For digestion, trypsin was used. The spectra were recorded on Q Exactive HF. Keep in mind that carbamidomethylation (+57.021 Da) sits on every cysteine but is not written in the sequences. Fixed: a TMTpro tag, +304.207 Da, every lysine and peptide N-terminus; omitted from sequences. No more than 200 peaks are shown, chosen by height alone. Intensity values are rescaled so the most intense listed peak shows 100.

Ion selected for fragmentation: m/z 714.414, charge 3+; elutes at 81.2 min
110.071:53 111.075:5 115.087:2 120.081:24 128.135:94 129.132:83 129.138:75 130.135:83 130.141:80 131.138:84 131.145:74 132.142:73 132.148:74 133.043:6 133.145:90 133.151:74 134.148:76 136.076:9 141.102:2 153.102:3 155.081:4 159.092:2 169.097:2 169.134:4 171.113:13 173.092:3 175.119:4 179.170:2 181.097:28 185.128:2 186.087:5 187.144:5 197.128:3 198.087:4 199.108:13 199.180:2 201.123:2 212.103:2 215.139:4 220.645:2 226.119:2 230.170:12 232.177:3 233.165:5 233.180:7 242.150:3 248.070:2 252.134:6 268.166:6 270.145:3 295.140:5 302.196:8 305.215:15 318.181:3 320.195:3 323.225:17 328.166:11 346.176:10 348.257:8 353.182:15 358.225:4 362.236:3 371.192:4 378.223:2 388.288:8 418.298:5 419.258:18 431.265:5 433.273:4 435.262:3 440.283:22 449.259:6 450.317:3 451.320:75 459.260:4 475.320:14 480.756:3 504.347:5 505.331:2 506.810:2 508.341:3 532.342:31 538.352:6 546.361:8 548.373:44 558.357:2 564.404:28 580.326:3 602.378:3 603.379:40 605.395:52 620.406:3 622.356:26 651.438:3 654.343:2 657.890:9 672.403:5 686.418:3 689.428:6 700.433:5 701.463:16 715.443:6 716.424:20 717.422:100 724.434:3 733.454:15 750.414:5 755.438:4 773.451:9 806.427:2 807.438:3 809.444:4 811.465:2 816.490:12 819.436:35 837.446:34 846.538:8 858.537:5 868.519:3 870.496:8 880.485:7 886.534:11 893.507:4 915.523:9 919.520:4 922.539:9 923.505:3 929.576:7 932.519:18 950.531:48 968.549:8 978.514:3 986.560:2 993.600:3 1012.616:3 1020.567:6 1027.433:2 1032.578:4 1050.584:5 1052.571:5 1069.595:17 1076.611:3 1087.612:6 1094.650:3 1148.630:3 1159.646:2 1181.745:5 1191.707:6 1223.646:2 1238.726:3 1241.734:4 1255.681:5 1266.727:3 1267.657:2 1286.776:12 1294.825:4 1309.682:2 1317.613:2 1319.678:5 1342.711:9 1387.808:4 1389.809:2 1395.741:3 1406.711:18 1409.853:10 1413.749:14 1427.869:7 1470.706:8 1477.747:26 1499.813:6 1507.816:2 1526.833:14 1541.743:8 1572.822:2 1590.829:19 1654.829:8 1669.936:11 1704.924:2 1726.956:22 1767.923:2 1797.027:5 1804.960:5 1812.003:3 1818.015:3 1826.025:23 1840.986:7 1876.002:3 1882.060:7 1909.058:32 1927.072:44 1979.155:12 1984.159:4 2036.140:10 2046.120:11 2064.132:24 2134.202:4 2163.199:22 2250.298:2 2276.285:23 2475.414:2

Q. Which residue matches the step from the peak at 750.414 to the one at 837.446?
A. Observed difference: 87.032. Matching residue: serine (S). Residue mass: 87.032.

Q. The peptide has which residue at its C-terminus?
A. Lysine, K.

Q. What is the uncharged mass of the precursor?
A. The calculation (m/z − 1.00728) × 3 returns 2140.220 Da.

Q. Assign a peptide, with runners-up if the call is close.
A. GLM(+15.99)QSLPTFIQGPK 0.98

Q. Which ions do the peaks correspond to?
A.
| m/z | ion |
|---|---|
| 120.081 | imm. F |
| 128.135 | reporter |
| 129.132 | reporter |
| 129.138 | reporter |
| 130.135 | reporter |
| 130.141 | reporter |
| 131.138 | reporter |
| 131.145 | reporter |
| 132.142 | reporter |
| 132.148 | reporter |
| 133.145 | reporter |
| 133.151 | reporter |
| 134.148 | reporter |
| 305.215 | tag ion |
| 328.166 | internal PTF-H2O |
| 346.176 | internal PTF |
| 362.236 | b1+ |
| 451.320 | y1+ |
| 459.260 | internal LPTF |
| 475.320 | b2+ |
| 548.373 | y2+ |
| 558.357 | b3-CH4SO+ |
| 605.395 | y3+ |
| 622.356 | b3+ |
| 686.418 | b4-CH4SO+ |
| 715.443 | y4-H2O+ |
| 716.424 | y4-NH3+ |
| 733.454 | y4+ |
| 750.414 | b4+ |
| 773.451 | b5-CH4SO+ |
| 819.436 | b5-H2O+ |
| 837.446 | b5+ |
| 846.538 | y5+ |
| 886.534 | b6-CH4SO+ |
| 922.539 | a6+ |
| 932.519 | b6-H2O+ |
| 950.531 | b6+ |
| 993.600 | y6+ |
| 1094.650 | y7+ |
| 1148.630 | b8+ |
| 1191.707 | y8+ |
| 1286.776 | y9-H2O+ |

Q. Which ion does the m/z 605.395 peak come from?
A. m/z: 605.395 | Ion: y3+ | Description: the last 3 residues (GPK), charge 1+

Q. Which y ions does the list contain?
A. y1, y2, y3, y4, y5, y6, y7 and y8.

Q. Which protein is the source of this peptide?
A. Complement C1q like 3 (C1ql3, A0ABK0LS50), residues 50 to 63.